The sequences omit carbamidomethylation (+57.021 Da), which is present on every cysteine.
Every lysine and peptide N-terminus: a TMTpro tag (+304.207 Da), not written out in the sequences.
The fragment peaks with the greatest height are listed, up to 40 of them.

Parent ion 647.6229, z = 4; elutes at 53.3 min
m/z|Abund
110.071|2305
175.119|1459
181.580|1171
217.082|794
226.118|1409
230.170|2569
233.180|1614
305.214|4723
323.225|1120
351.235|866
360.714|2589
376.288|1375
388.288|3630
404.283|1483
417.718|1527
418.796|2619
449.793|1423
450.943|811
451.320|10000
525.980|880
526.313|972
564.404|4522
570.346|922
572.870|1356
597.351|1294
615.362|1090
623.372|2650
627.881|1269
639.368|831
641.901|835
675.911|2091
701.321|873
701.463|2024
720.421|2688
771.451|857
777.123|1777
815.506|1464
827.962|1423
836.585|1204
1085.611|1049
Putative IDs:
  VKPPGGHS[Phospho]PQVNHLK, probability 99%
Mods: phosphorylation on S8
Elemental formula: C95[13C]21H191N26[15N]6O31P
Mass error: +0.3 ppm
Share of listed intensity explained: 51%
Backbone bonds with an ion: 8 of 14
Protein match: Zinc finger protein 592 (ZNF592, Q92610)
Residues: 1082-1096
Taxon: Homo sapiens
Neutral mass: 2586.462 Da
Labelled peaks:
110.071 → imm. H
226.118 → int. PQ
305.214 → intact tag
351.235 → y3^2
376.288 → a1
404.283 → b1
418.796 → b2^2
451.320 → y1
564.404 → y2
570.346 → y7^2
572.870 → b6^2
675.911 → b8-H3PO4^2
701.463 → y3
815.506 → y4
836.585 → b2

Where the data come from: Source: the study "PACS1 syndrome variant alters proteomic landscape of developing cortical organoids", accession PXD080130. The origin of the sample is Homo sapiens. Experimental condition: material: cortical organoids. Cleavage enzyme: trypsin. Spectra were acquired by HCD fragmentation; the instrument was Orbitrap Fusion Lumos.